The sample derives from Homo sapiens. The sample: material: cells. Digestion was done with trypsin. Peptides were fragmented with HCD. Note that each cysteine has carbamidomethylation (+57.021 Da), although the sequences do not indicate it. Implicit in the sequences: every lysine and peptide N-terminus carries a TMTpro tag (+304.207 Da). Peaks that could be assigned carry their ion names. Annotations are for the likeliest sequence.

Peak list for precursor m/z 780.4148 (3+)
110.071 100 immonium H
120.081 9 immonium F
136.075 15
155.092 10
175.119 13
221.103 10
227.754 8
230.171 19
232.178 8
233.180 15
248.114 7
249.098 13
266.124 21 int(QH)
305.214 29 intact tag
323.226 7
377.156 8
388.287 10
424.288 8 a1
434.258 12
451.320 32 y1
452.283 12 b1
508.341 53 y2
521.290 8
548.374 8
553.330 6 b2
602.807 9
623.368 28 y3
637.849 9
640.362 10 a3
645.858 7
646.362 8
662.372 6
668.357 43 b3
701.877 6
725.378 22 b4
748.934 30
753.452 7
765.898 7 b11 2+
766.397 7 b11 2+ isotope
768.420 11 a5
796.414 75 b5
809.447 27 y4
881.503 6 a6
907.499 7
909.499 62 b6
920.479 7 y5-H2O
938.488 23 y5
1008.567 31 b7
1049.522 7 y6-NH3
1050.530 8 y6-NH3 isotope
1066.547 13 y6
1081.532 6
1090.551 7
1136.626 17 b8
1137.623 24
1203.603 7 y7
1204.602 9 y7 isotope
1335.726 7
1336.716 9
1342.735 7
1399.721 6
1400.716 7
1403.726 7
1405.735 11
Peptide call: FTDGALVQHQEWDGK (near certain, 99%)
Error: +1.0 ppm; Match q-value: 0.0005; Specificity: one end was not made by the enzyme